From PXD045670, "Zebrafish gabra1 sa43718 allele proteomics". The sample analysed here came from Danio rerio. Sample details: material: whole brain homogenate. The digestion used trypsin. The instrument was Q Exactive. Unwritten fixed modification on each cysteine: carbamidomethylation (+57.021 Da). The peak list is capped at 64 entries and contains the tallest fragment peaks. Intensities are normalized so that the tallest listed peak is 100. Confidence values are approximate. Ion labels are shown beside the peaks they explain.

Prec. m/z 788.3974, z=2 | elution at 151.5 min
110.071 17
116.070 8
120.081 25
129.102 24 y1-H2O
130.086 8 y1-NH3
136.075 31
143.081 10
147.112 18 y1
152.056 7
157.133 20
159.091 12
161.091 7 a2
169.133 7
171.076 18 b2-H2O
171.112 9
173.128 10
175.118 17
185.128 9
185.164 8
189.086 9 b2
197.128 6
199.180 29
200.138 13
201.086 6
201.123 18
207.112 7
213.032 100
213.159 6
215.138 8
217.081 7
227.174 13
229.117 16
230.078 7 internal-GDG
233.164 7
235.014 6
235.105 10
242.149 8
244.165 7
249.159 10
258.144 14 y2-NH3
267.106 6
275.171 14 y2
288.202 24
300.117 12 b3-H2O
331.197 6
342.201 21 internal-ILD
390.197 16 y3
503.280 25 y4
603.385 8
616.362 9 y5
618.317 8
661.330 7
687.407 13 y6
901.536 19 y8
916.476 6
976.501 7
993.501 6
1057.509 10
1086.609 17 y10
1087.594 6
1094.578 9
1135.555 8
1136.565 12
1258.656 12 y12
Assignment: STEGDGQITAILDQK
Estimated confidence: 99%
PTMs: none
Chemical formula: C65H110N18O27
Mass error: +0.9 ppm
Share of listed intensity explained: 31%
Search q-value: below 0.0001
From protein: Protein RUFY3 isoform X1 (rufy3, A0AC58JIY8)
Position in protein: 303-317
Taxon: Danio rerio
Precursor neutral mass: 1574.780 Da
Order taken from the database: S1-T2, G4-D5, G6-Q7, I8-T9